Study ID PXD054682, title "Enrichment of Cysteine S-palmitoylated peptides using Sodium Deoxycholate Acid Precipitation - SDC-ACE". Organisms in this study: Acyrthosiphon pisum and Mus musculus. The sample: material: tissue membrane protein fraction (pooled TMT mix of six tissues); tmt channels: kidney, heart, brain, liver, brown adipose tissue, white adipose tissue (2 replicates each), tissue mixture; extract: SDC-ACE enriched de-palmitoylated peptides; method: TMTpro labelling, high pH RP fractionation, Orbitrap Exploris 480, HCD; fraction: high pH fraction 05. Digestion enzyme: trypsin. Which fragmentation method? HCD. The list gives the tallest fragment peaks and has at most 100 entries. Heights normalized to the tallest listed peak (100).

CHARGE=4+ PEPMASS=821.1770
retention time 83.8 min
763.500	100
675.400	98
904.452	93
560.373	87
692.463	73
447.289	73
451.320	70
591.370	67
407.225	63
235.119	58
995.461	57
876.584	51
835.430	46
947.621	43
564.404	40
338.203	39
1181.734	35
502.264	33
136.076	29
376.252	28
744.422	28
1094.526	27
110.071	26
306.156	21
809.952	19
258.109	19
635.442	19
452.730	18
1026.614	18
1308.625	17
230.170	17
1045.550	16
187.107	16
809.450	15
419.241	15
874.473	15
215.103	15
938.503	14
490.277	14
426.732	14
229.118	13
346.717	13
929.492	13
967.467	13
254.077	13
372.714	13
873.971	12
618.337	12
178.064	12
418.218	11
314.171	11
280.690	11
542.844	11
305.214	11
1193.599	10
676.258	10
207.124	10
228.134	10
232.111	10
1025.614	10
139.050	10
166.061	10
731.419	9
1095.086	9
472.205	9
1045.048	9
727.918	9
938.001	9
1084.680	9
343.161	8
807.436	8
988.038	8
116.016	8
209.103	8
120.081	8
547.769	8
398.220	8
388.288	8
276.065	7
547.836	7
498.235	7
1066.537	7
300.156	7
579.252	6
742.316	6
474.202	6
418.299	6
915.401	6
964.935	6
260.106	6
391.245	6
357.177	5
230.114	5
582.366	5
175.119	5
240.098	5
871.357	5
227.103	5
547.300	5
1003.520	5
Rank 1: [+304.2071]-AALDC[+57.0215]C[+57.0215]VVDVQEYSADPHAIAGALK[+304.2071] [0.99]
Modifications: a TMTpro tag on the N-terminus, carbamidomethylation on C5, carbamidomethylation on C6 and a TMTpro tag on K25 | Chemical formula: C130[13C]14H231N33[15N]4O45S2 | Calculated monoisotopic mass: 3280.6717 Da | Mass error: +2.2 ppm | Share of listed intensity explained: 71% | Protein match: Rho GTPase-activating protein 44 (Arhgap44, Q5SSM3) | Residues: 304-328 | Organism: Mus musculus | Neutral mass: 3280.679 Da | Order not fixed by the main ion series: S14-D16
Peaks accounted for:
- Imm-H, 110.071
- Imm-Y, 136.076
- int VD-CO, 187.107
- int PH-CO, 207.124
- int HA, 209.103
- int VD, 215.103
- int VQ, 228.134
- int LD, 229.118
- int QE-CO, 230.114
- int C[+57.0215]V-CO, 232.111
- int PH, 235.119
- int QE-H2O, 240.098
- int QE, 258.109
- int C[+57.0215]V, 260.106
- int DC[+57.0215], 276.065
- int ALD, 300.156
- tag ion, 305.214
- int PHA, 306.156
- int VVD, 314.171
- int DVQ, 343.161
- int VQE, 357.177
- b1, 376.252
- int PHAI, 419.241
- b2, 447.289
- y1, 451.320
- int DVQE, 472.205
- int C[+57.0215]VVD, 474.202
- int PHAIA, 490.277
- y8++, 542.844
- int PHAIAG, 547.300
- b3, 560.373
- y2, 564.404
- y9++, 591.370
- y3, 635.442
- b4, 675.400
- y4, 692.463
- y12++, 727.918
- y5, 763.500
- a5, 807.436
- y13++, 809.450
- y13++ isotope, 809.952
- b5, 835.430
- y14++, 873.971
- y14++ isotope, 874.473
- y6, 876.584
- y15-NH3++, 929.492
- y15++, 938.001
- y15++ isotope, 938.503
- y7, 947.621
- a6, 967.467
- b6, 995.461
- y17++, 1045.048
- y17++ isotope, 1045.550
- a7, 1066.537
- y8, 1084.680
- b7, 1094.526
- y9, 1181.734
- b8, 1193.599
- b9, 1308.625